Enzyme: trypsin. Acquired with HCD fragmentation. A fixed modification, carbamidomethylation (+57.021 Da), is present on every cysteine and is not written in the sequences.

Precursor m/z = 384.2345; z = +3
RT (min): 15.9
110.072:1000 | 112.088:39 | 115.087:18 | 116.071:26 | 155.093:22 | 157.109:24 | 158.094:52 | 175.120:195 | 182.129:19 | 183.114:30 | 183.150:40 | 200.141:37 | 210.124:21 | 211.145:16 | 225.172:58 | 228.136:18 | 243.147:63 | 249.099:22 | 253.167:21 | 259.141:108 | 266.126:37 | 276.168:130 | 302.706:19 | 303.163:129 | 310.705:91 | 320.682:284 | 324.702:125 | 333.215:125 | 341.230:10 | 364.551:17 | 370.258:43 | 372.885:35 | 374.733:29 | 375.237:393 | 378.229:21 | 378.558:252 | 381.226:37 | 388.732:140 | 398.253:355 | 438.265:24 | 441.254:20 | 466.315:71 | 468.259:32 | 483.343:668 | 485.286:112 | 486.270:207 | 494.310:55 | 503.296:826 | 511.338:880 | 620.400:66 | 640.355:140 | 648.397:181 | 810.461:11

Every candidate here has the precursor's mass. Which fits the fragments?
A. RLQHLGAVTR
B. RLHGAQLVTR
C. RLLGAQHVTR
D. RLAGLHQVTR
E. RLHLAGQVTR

D
Series b and y, matched ions: 10 for A, 6 for B, 9 for C, 15 for D and 9 for E.

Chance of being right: 0.99
Peaks accounted for: 175.120 -> y1, 276.168 -> y2, 375.237 -> y3, 503.296 -> y4, 640.355 -> y5, 320.682 -> y5++, 810.461 -> y7, 441.254 -> y8++, 341.230 -> b3, 398.253 -> b4, 511.338 -> b5, 648.397 -> b6, 324.702 -> b6++, 388.732 -> b7++, 438.265 -> b8++, 157.109 -> y1-H2O, 158.094 -> y1-NH3, 259.141 -> y2-NH3, 485.286 -> y4-H2O, 486.270 -> y4-NH3, 243.147 -> y4-H2O++, 253.167 -> b2-NH3, 381.226 -> b4-NH3, 494.310 -> b5-NH3, 370.258 -> a4, 483.343 -> a5, 620.400 -> a6, 378.229 -> parent-H2O+++, 378.558 -> parent-NH3+++, 200.141 -> internal QV-CO, 228.136 -> internal QV, 266.126 -> internal HQ, 110.072 -> imm(H), 112.088 -> imm(R-NH3)